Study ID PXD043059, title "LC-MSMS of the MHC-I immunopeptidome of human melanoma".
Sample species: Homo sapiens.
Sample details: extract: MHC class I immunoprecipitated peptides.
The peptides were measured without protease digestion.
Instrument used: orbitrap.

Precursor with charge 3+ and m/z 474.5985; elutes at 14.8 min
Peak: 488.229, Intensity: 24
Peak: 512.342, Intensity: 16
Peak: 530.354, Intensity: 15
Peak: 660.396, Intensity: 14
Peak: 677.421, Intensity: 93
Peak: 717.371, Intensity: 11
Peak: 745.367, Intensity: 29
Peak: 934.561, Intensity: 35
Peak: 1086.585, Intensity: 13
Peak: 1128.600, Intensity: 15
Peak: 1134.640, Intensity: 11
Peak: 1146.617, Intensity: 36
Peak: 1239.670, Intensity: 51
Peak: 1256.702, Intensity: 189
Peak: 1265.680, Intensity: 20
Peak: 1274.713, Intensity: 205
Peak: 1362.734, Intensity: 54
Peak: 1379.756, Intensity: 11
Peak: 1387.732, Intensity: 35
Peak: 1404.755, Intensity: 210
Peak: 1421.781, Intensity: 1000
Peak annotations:
* 1421.781 = p
* 1256.702 = b10
* 677.421 = y5
* 1239.670 = b10-17
* 934.561 = y7
* 745.367 = b6
* 488.229 = b4
* 1265.680 = y10
* 512.342 = int(ARRK)
* 1128.600 = b9
* 660.396 = y5-17
* 717.371 = a6
* 1134.640 = y9
Putative peptide: RMAEKEARRKF - 99%
Modified residues: none; Chemical formula: C60H104N22O16S; Theoretical neutral mass: 1420.7721 Da; Precursor error: +1.1 ppm; Intensity explained: 72%; Source protein: Serine/threonine-protein kinase SIK3 (SIK3, Q9Y2K2); Position in protein: 159-169; Protein's organism: Homo sapiens; Residues the ladder does not order: A3-E4, K5-E6, A7-R9